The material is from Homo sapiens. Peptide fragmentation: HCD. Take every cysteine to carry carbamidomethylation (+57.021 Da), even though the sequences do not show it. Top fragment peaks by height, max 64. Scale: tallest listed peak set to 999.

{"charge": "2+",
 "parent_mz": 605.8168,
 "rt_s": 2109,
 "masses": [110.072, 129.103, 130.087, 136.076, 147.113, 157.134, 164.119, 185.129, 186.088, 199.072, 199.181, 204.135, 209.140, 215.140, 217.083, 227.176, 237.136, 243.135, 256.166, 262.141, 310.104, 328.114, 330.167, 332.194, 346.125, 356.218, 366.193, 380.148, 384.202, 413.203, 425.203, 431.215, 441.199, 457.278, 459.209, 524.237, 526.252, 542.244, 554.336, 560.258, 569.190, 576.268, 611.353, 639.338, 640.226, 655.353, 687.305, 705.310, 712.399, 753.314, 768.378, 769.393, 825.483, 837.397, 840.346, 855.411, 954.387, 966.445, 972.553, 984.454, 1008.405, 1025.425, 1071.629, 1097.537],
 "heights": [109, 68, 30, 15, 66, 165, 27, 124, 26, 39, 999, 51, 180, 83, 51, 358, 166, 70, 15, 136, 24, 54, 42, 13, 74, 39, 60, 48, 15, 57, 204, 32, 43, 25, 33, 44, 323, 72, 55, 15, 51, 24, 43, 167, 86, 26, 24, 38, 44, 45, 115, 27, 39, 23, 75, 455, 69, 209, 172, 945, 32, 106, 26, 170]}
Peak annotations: 199.181 [a2] | 984.454 [y8] | 855.411 [y7] | 227.176 [b2] | 526.252 [y4] | 966.445 [y8-18] | 425.203 [y3] | 1097.537 [y9] | 639.338 [y5] | 262.141 [y2] | 768.378 [y6] | 215.140 [internal-IT] | 346.125 [internal-ESE] | 243.135 [internal-LE] | 129.103 [y1-18] | 147.113 [y1] | 328.114 [internal-ESE-18] | 217.083 [internal-ES] | 380.148 [internal-TYD] | 330.167 [internal-LES] | 356.218 [b3] | 199.072 [internal-ES-18] | 459.209 [internal-LESE] | 431.215 [internal-SEIT] | 130.087 [y1-17] | 837.397 [y7-18] | 136.076 [immonium Y]
Interpretation: LLESEITYDK, 0.99
PTMs: none
Calculated mass: 1209.6129 Da
Mass error: +5.1 ppm
Cleavages seen: 9 of 9
Protein: Plasminogen activator inhibitor 2 (SERPINB2, P05120)